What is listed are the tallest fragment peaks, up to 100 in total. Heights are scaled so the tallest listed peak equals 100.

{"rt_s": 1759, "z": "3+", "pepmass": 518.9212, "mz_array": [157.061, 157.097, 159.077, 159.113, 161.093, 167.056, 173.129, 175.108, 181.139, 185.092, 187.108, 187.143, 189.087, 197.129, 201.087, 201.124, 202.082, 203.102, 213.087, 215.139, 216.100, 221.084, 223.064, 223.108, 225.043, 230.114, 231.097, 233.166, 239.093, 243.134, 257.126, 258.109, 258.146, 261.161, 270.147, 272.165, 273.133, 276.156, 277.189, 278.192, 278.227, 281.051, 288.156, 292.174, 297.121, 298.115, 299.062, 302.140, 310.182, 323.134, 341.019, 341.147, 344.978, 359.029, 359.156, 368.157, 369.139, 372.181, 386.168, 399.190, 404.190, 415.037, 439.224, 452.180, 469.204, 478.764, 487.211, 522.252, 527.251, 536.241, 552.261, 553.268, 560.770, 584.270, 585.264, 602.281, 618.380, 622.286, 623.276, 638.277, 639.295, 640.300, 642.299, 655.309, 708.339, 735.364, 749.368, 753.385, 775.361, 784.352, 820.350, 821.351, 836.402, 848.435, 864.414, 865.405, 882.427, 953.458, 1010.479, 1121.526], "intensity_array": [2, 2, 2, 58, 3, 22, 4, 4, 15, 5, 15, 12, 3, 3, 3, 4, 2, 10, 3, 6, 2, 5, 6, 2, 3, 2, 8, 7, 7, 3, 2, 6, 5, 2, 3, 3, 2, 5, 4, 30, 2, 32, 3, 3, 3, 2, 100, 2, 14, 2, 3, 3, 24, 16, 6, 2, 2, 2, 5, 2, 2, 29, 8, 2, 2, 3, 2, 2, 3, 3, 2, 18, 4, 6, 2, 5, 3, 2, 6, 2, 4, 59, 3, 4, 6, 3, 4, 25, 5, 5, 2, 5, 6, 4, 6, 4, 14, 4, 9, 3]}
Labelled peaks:
ion	m/z
y5	640.300
a2	159.113
y6	753.385
y4	553.268
b2	187.108
y1	181.139
y2	310.182
y7	882.427
y9	1010.479
y3	439.224
y5-17	623.276
int GAE	258.109
int TEQ	359.156
y7-18	864.414
b6-18	584.270
b6	602.281
b8-18	784.352
int EQGA	386.168
y10-18^2	560.770
y7-17	865.405
b7-18	655.309
y8	953.458
y10-17	1121.526
y4-17	536.241
b3-18	270.147
b3	288.156
b5-18	527.251
int TEQ-18	341.147
y2-18	292.174
b4-18	399.190
y5-18	622.286
int QGA	257.126
Candidate: SVTEQGAELSNEER(+6), 90%
Modifications: a heavy SILAC label on R14
Formula: C55[13C]6H101N19O28
Calculated monoisotopic mass: 1553.7265 Da
Error: +9.8 ppm
Cleavages seen: 11 of 13
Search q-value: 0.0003
Protein match: 14-3-3 protein zeta/delta (YWHAZ, P63104)
Residues whose order the peaks leave open: S1-V2, E4-Q5

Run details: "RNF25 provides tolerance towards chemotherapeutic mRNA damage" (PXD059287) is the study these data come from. The sample derives from Homo sapiens. Sample conditions: strain: HAP1; material: cells; dose: 5 µM; time: 4 hours; extract: diGly (ubiquitin remnant) peptide enrichment. Proteolysis: trypsin. Run on Q Exactive Plus, fragmented with HCD.